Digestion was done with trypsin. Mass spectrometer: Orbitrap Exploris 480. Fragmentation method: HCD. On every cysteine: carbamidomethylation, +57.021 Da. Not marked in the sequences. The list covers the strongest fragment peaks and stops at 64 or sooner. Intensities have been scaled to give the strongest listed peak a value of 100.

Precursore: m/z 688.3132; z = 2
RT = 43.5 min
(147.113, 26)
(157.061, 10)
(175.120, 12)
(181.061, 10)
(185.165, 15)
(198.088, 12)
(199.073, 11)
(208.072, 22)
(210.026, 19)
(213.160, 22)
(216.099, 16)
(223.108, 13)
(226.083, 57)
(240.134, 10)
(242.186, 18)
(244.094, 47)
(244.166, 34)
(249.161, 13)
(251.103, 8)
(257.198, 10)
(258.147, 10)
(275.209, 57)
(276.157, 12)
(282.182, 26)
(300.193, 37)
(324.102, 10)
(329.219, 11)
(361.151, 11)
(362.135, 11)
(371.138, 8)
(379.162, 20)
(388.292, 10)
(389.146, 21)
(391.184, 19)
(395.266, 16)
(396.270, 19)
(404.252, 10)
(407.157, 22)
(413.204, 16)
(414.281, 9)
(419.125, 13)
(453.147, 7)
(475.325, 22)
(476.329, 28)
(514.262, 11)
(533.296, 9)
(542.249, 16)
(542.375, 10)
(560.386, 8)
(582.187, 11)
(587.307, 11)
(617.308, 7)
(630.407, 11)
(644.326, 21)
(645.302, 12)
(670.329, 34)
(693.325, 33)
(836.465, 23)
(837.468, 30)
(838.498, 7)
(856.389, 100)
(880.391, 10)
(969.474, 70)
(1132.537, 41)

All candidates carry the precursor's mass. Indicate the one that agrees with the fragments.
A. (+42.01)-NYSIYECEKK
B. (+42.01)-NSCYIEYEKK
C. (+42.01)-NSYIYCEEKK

Final answer: C, (+42.01)-NSYIYCEEKK. Count of matched b and y ions: 8 for A, 6 for B and 11 for C.

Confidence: high
Matched peaks:
147.113: y1
157.061: b1
216.099: a2
223.108: internal SY-28
226.083: b2-18
240.134: internal EK-18
244.094: b2
251.103: internal SY
257.198: y2-18
258.147: internal EK
275.209: y2
324.102: internal YC
379.162: a3
389.146: b3-18
404.252: y3
407.157: b3
419.125: internal CEE
453.147: internal YCE
533.296: y4
582.187: internal YCEE
693.325: y5
856.389: y6
969.474: y7
1132.537: y8